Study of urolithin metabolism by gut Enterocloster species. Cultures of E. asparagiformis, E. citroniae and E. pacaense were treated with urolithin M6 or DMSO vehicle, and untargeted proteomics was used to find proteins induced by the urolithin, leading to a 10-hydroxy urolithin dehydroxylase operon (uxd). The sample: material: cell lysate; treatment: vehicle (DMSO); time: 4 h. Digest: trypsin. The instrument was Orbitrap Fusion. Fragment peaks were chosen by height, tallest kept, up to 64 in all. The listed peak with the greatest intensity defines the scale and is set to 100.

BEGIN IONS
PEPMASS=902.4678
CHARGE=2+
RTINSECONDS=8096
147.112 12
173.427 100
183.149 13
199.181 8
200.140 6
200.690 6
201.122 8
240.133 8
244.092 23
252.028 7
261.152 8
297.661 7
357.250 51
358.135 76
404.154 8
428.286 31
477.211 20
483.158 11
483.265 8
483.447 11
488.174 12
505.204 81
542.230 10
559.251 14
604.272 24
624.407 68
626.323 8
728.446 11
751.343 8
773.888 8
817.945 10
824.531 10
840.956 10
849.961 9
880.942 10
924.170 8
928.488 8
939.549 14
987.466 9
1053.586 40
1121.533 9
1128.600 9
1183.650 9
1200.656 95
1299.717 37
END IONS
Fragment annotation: 147.112 (y1) | 357.250 (y3) | 428.286 (y4) | 624.407 (y6) | 824.531 (y8) | 939.549 (y9) | 1053.586 (y10) | 1200.656 (y11) | 1299.717 (y12) | 505.204 (b4) | 604.272 (b5) | 751.343 (b6) | 1183.650 (y11-NH3) | 488.174 (b4-NH3) | 477.211 (a4) | 201.122 (int. SL)
Candidate: (+42.01)-ANNYVFNDSLPVAPLK
Chance of being right: 0.99
Could also be: none in contention
Precursor neutral mass: 1802.921 Da